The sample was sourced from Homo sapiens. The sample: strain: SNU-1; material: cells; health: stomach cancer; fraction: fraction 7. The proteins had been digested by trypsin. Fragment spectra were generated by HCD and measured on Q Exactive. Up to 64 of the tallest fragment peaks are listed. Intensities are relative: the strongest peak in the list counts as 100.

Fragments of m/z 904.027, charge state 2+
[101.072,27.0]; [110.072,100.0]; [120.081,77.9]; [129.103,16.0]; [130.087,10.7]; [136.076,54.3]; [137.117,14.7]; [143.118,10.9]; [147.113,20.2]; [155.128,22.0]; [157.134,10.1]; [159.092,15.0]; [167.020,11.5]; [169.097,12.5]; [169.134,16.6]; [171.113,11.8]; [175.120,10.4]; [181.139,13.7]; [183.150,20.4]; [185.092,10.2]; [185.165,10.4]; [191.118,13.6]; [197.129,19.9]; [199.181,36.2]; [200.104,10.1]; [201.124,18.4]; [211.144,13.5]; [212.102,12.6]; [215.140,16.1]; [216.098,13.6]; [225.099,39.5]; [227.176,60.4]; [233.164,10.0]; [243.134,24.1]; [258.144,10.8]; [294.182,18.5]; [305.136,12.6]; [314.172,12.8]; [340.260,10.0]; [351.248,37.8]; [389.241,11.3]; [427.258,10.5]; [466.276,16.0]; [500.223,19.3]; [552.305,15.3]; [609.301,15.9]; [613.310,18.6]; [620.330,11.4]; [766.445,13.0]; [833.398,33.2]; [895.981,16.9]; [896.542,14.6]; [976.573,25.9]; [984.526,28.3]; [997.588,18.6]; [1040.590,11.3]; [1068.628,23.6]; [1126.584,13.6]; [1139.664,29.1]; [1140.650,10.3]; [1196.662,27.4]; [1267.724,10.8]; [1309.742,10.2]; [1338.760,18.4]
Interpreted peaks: 155.128 y1, 351.248 y3, 466.276 y4, 896.542 y8, 997.588 y9, 1068.628 y10, 1139.664 y11, 1267.724 y12, 1338.760 y13, 227.176 b2, 340.260 b3, 137.117 y1-H2O, 199.181 a2, 314.172 int LEA, 427.258 int LLEA, 101.072 Q immonium, 120.081 F immonium
Best candidate: LLLEAQAATGFLLDPVK[+8.0142] (confidence 99%)
Mods: a heavy SILAC label on K17; Theoretical neutral mass: 1806.0382 Da; Explained intensity: 34%; Protein match: Plectin (PLEC, Q15149); Position in protein: 3859-3875; Taxon: Homo sapiens; Residues the ladder does not order: G10-L13, P15-V16